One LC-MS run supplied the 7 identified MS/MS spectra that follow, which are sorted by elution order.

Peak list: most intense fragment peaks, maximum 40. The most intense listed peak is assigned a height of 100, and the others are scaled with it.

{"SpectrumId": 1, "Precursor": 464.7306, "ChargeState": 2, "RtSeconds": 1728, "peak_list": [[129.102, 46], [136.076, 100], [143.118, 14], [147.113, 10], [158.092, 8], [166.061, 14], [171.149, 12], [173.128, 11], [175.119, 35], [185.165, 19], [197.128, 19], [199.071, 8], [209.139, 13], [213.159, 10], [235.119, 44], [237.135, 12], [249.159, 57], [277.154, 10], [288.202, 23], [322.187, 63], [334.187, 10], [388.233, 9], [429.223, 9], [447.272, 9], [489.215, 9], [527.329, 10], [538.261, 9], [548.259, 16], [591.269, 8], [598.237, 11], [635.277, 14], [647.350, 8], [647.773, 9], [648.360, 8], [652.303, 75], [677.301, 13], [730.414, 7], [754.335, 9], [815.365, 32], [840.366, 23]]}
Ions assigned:
175.12	y1
322.19	y2
538.26	y4
652.30	y5
815.37	y6
277.15	b2
754.34	b6
158.09	y1-NH3
635.28	y5-NH3
249.16	a2
136.08	imm(Y)
Best match: LYNTDFR
Certainty: very strong
Could also be: none close
Matched intensity: 50%
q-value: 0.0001
Observed mass: 927.447 Da

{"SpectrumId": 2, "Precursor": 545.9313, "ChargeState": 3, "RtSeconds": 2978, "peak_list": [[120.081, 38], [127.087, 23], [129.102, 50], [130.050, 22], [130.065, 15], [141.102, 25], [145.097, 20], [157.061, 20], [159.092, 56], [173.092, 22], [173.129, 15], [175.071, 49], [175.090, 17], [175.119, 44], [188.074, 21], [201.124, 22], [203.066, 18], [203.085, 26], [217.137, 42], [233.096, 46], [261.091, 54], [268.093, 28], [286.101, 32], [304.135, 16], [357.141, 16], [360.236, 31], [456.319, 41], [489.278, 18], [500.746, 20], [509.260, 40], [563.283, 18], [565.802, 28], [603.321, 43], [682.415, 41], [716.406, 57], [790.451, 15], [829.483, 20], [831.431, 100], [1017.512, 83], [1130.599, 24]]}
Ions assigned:
175.12	y1
360.24	y3
489.28	y4
603.32	y5
716.41	y6
831.43	y7
1017.51	y8
509.26	y8++
1130.60	y9
565.80	y9++
203.07	b2
500.75	y8-NH3++
286.10	b3-H2O
357.14	b4-H2O
175.07	a2
145.10	int TA-CO
173.09	int TA
175.09	int AM-CO
203.09	int AM
304.14	int TAM
159.09	imm(W)
Best match: DSTAMLWDLNEGKR
Certainty: very strong
Could also be: none close
Matched intensity: 58%
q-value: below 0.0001
Observed mass: 1634.772 Da

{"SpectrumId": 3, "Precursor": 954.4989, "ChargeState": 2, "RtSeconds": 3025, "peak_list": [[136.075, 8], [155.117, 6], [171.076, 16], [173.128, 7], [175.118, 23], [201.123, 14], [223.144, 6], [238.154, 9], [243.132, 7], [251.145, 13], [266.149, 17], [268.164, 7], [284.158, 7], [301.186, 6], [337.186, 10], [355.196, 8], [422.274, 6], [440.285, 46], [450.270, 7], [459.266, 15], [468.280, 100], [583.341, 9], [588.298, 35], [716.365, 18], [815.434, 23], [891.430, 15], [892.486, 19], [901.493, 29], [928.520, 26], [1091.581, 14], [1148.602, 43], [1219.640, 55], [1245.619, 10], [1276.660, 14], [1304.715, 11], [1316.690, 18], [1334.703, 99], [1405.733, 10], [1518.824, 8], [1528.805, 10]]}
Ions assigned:
588.30	y5
901.49	y8
251.15	b2
1518.82	b14
815.43	b15-H2O++
Best match: HLAC[+57.0215]LALNNLSIPTENK
Certainty: strong
Could also be: none close
Matched intensity: 14%
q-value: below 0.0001
Observed mass: 1906.983 Da

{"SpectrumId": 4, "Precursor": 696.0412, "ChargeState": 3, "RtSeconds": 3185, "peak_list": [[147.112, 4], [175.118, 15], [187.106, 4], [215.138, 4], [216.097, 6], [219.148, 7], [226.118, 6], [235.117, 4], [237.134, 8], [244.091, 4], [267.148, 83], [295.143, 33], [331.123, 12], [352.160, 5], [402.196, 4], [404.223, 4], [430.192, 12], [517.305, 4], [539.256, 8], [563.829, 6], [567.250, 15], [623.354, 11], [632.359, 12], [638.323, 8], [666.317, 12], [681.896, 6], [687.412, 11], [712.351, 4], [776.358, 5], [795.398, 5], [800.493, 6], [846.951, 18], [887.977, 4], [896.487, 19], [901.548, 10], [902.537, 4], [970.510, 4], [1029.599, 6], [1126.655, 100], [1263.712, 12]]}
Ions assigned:
175.12	y1
404.22	y3
517.31	y4
687.41	y6
800.49	y7
901.55	y8
1029.60	y9
1126.66	y10
563.83	y10++
1263.71	y11
632.36	y11++
681.90	y12++
846.95	y15++
896.49	y16++
295.14	b2
623.35	y11-H2O++
887.98	y16-NH3++
267.15	a2
187.11	int VS
215.14	int TI
216.10	int SQ
226.12	int PQ
235.12	int HP
237.13	int VH
244.09	int QD
331.12	int SQD
352.16	int DVH
430.19	int VSQD
Best match: FFVSQDVHPQTIGLIQTR
Certainty: very strong
Could also be: none close
Matched intensity: 84%
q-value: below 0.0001
Observed mass: 2085.102 Da

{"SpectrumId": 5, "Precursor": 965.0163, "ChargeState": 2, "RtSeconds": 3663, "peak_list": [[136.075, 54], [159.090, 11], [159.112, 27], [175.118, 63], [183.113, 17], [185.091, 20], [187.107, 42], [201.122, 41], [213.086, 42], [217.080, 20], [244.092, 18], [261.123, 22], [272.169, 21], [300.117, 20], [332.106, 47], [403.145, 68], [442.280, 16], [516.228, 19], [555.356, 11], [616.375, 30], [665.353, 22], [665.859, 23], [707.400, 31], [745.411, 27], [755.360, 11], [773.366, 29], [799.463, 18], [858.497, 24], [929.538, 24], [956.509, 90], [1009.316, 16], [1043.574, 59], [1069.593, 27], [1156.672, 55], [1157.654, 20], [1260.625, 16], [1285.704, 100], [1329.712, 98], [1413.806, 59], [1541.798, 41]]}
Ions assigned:
175.12	y1
616.38	y6
745.41	y7
858.50	y8
929.54	y9
1043.57	y10
1156.67	y11
1285.70	y12
1413.81	y13
707.40	y13++
799.46	y15++
217.08	b2
332.11	b3
403.15	b4
516.23	b5
773.37	b7
442.28	y4-H2O
755.36	b7-H2O
956.51	p-NH3++
183.11	int VT-H2O
201.12	int VT
Best match: SEDALKELNAIEGVTAIR
Certainty: very strong
Could also be: none close
Matched intensity: 61%
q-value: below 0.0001
Observed mass: 1928.018 Da

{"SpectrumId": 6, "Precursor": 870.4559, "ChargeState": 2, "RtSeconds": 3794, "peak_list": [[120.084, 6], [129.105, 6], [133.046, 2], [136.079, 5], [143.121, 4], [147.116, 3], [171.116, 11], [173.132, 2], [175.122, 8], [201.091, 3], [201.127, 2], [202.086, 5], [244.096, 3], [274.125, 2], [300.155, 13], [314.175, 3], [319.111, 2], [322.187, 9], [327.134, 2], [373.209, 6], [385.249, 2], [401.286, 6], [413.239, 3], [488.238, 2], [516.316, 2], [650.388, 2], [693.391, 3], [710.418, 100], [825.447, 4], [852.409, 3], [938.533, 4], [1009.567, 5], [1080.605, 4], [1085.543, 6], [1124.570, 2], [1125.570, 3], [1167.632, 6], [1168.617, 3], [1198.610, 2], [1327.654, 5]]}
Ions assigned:
401.29	y3
516.32	y4
710.42	y6
825.45	y7
938.53	y8
1009.57	y9
1080.61	y10
1167.63	y11
300.16	b3
413.24	b4
693.39	y6-NH3
Best match: VAELC[+57.0215]SAALDPPDLLR
Certainty: very strong
Could also be: none close
Matched intensity: 57%
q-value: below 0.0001
Observed mass: 1738.897 Da

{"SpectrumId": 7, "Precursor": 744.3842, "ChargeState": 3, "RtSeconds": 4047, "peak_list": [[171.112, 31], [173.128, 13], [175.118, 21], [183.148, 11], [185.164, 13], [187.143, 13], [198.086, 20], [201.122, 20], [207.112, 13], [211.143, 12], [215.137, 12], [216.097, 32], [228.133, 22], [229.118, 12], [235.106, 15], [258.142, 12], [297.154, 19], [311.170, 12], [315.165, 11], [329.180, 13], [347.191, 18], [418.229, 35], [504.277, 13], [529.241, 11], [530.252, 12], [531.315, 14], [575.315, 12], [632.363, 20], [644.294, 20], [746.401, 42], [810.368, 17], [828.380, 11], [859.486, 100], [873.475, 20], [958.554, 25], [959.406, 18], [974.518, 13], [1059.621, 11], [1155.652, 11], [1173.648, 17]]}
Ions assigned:
347.19	y3
418.23	y4
531.32	y5
632.36	y6
746.40	y7
859.49	y8
958.55	y9
1173.65	y11
171.11	b2
228.13	b3
315.17	b4
530.25	b6
644.29	b7
828.38	b9
258.14	y2-H2O
329.18	y3-H2O
297.15	b4-H2O
810.37	b9-H2O
173.13	int TV-CO
187.14	int TI-CO
198.09	int SQ-H2O
201.12	int TV
215.14	int TI
216.10	int SQ
529.24	int PSMVN
Best match: AVGSSQNPSMVNTVLNTIAAEK
Certainty: very strong
Could also be: none close
Matched intensity: 73%
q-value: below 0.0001
Observed mass: 2230.131 Da

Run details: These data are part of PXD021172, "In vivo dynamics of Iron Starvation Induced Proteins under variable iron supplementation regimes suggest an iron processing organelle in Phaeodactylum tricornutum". Taxonomy: Phaeodactylum tricornutum. The sample: material: cells. Digestion protease: trypsin. MS used: Q Exactive Plus.